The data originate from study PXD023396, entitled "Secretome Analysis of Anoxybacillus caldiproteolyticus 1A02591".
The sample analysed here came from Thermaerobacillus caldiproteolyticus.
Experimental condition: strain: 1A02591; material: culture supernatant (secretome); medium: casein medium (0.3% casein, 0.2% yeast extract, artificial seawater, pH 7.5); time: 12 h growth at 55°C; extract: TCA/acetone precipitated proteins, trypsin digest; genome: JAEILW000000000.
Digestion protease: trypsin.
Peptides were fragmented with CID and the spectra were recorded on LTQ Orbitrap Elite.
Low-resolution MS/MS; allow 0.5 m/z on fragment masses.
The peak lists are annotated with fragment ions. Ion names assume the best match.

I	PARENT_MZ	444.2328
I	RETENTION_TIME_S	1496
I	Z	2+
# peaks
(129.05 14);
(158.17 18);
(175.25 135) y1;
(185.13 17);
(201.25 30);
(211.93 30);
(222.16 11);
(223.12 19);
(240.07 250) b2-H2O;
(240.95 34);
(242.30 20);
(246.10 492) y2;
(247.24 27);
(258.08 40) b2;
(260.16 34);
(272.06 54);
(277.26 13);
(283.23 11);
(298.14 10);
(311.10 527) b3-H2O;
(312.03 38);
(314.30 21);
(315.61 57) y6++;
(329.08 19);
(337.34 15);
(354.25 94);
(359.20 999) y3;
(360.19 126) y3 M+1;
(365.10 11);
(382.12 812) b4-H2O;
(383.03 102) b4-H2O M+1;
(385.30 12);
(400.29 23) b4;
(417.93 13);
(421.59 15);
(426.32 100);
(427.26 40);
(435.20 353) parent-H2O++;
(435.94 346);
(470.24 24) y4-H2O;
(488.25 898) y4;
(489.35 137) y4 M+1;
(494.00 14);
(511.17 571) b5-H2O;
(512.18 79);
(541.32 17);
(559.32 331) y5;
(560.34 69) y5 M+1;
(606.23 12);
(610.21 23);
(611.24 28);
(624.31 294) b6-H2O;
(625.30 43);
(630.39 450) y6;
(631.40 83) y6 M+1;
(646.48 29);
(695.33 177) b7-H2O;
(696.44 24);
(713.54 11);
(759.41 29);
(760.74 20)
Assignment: EQAAELAR, 99%
Formula: C36H62N12O14
Calculated mass: 886.4508 Da
Error: +0.2 ppm
Cleavages seen: 6 of 7
Precursor neutral mass: 886.451 Da